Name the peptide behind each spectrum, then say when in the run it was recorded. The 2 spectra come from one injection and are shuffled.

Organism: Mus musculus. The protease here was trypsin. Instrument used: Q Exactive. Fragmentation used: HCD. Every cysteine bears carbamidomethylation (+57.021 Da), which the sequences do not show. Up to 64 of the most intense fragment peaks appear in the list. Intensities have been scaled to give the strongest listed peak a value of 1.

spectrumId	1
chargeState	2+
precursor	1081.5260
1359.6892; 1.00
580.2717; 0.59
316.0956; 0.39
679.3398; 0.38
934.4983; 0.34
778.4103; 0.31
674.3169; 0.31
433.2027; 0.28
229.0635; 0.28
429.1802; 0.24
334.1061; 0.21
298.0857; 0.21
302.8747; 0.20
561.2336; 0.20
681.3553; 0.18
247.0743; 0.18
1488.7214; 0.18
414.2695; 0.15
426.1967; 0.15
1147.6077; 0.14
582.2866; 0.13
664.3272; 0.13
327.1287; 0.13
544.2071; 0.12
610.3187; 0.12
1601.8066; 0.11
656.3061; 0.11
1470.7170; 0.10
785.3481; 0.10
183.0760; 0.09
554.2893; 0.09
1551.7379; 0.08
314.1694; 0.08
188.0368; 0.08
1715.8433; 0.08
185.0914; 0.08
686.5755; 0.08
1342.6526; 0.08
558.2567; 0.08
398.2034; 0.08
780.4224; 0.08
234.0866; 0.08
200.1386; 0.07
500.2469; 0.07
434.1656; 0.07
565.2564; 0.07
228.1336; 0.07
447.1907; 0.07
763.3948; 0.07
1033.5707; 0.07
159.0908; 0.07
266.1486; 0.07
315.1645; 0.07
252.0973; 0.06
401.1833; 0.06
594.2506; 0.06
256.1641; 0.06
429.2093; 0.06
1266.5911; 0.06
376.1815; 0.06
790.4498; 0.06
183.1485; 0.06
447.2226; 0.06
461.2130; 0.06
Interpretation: (+42.01)-GM(+15.99)SLNLEPDNVGVVVFGNDK
Certainty: highly likely
Ions assigned: 183.0760 b(2)-CH4SO, 200.1386 internal LN-CO, 228.1336 internal LN, 229.0635 b(2)-H2O, 247.0743 b(2), 256.1641 internal VGV, 315.1645 internal SLN, 316.0956 b(3)-H2O, 327.1287 internal PDN, 334.1061 b(3), 376.1815 y(3), 426.1967 internal PDNV, 429.1802 b(4)-H2O, 433.2027 y(4), 434.1656 internal FGND, 447.1907 b(4), 544.2071 b(5)-NH3, 561.2336 b(5), 580.2717 y(5), 582.2866 internal PDNVGV, 610.3187 b(6)-CH4SO, 656.3061 b(6)-H2O, 674.3169 b(6), 679.3398 y(6), 778.4103 y(7), 785.3481 b(7)-H2O, 934.4983 y(9), 1033.5707 y(10), 1147.6077 y(11), 1342.6526 y(13)-NH3, 1359.6892 y(13), 1470.7170 y(14)-H2O, 1488.7214 y(14), 1601.8066 y(15), 1715.8433 y(16)
Elution time: 30.8 minutes

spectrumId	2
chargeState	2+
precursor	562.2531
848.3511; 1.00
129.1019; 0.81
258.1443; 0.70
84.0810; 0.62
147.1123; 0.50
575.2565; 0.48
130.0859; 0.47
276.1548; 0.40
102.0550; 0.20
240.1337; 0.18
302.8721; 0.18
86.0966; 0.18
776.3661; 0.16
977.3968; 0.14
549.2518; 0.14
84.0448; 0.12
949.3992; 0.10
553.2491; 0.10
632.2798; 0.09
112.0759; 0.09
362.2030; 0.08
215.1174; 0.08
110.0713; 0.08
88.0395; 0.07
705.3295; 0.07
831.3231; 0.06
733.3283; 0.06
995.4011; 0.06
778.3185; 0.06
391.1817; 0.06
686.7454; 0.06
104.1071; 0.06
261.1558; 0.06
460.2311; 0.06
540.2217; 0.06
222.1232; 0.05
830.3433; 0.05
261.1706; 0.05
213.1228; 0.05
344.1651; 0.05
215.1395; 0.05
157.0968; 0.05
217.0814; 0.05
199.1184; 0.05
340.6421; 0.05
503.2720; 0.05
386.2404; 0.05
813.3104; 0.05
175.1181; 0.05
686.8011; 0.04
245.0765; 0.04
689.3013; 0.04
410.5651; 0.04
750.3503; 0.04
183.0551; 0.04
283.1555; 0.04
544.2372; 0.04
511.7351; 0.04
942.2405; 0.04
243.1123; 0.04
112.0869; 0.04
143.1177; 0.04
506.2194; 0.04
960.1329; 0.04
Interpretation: (+42.01)-RFNDGTDEK
Certainty: highly likely
Ions assigned: 84.0448 E-H2O immonium, 84.0810 K-NH3 immonium, 88.0395 D immonium, 102.0550 E immonium, 112.0869 R-NH3 immonium, 129.1019 y(1)-H2O, 130.0859 y(1)-NH3, 147.1123 y(1), 199.1184 b(1), 217.0814 internal TD, 245.0765 internal DE, 258.1443 y(2)-H2O, 276.1548 y(2), 391.1817 y(3), 460.2311 b(3), 549.2518 y(5), 553.2491 parent-H2O²⁺, 575.2565 b(4), 632.2798 b(5), 705.3295 a(6), 733.3283 b(6), 778.3185 y(7), 830.3433 b(7)-H2O, 831.3231 b(7)-NH3, 848.3511 b(7), 949.3992 a(8), 977.3968 b(8)
Elution time: 7.5 minutes